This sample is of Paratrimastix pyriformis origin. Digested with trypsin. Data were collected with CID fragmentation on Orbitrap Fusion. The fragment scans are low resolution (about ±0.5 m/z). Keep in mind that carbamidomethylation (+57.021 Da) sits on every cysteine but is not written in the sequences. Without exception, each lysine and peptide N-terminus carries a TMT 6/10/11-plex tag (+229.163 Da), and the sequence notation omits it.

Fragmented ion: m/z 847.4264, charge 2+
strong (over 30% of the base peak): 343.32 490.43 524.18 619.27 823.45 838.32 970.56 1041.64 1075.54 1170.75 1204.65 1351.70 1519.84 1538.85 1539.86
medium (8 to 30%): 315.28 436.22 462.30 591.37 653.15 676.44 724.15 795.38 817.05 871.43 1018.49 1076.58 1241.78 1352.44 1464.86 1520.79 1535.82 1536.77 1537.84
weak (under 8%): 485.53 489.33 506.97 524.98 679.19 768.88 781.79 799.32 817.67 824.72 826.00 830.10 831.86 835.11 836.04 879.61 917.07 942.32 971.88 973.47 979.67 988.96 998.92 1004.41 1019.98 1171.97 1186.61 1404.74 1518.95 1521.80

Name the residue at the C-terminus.
Arginine, R.

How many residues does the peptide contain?
It contains 12 residues.

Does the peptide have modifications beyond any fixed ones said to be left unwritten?
No modifications to list.

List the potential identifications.
LFEGFFAEAYDR (0.99)

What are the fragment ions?
315.28: a1, 343.32: b1, 436.22: y3-NH3 or y7²⁺, 462.30: a2, 490.43: b2, 524.18: y4, 591.37: a3, 619.27: b3, 653.15: y5, 676.44: b4, 724.15: y6, 795.38: a5, 823.45: b5, 838.32: parent-H2O²⁺, 871.43: y7, 970.56: b6, 1018.49: y8, 1041.64: b7, 1075.54: y9, 1076.58: y9 isotope, 1170.75: b8, 1186.61: y10-H2O, 1204.65: y10, 1241.78: b9, 1351.70: y11, 1404.74: b10, 1519.84: b11, 1520.79: b11 isotope